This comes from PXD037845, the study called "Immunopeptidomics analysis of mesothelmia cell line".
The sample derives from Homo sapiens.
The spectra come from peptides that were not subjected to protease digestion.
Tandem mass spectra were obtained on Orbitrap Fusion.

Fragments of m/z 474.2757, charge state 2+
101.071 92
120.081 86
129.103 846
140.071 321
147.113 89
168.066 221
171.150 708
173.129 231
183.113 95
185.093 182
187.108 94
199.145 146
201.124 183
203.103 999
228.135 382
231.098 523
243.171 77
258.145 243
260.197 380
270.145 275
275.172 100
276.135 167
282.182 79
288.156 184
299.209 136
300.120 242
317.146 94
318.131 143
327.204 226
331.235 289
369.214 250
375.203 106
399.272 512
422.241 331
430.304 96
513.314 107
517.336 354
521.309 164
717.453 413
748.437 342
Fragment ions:
m/z 260.197: y2 +KI
m/z 331.235: y3 +A
m/z 430.304: y4 +V
m/z 517.336: y5 +S
m/z 717.453: y7 +SI
m/z 231.098: b2 +TE
m/z 318.131: b3 +S
m/z 243.171: y2-NH3
m/z 300.120: b3-H2O
m/z 203.103: a2
m/z 258.145: int. SVA
m/z 270.145: int. SIS-H2O
m/z 288.156: int. SIS
m/z 299.209: int. VAK
Putative IDs:
#1 TESISVAKI (confidence 0.99)
Chemical formula: C41H74N10O15 | Calculated monoisotopic mass: 946.5335 Da | Precursor error: +3.5 ppm | Share of listed intensity explained: 41% | Source protein: Sialidase-1 (NEU1, Q99519) | Protein positions: 401-409 | Taxon: Homo sapiens | Residues the ladder does not order: T1-E2, K8-I9
Apparently also in the isolation window: VVGAVVFQK (2+), giving y1 147.113, b2 199.145, y2 275.172, b4 327.204, y3 422.241, y4 521.309, y7 748.437